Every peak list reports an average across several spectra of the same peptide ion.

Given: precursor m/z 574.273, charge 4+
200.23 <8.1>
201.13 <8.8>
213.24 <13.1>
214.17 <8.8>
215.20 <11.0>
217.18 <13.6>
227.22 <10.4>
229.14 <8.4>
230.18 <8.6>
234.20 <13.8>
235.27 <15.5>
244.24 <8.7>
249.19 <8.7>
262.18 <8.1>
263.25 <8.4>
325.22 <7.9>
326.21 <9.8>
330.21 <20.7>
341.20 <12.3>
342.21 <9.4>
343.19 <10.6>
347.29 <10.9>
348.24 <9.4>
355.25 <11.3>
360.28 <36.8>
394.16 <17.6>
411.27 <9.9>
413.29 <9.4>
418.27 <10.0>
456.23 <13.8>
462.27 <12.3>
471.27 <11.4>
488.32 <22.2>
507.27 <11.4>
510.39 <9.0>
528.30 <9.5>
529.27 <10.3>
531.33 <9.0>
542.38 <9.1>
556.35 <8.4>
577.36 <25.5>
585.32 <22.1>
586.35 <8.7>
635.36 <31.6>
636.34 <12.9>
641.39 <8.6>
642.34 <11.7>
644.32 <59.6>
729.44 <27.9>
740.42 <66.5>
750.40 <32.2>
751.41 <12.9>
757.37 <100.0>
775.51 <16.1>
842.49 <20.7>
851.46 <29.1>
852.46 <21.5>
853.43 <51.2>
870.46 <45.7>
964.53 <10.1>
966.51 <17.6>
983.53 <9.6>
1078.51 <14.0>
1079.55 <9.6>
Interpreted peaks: 360.28 = y3 +GQR, 488.32 = y4 +Q, 635.36 = y5 +F, 750.40 = y6 +D, 851.46 = y7 +T, 964.53 = y8 +L, 1078.51 = y9 +N, 235.27 = b2 +FS, 343.19 = y3-NH3, 471.27 = y4-NH3, 217.18 = b2-H2O, 330.21 = b3-H2O, 636.34 = y5 isotope, 751.41 = y6 isotope, 1079.55 = y9 isotope
First choice: FSLPDQDGEQVNLTDFQGQR
Estimated confidence: 90%
Mods: none
Explained intensity: 25%
Cleavages seen: 8 of 19
Protein: Peroxiredoxin Bcp (bcp, P0AE52)
Position in protein: 13-32
Species: Escherichia coli

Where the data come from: Material from Escherichia coli was analysed. The peptide ions were fragmented by HCD. The fragment scans are low resolution (about ±0.5 m/z).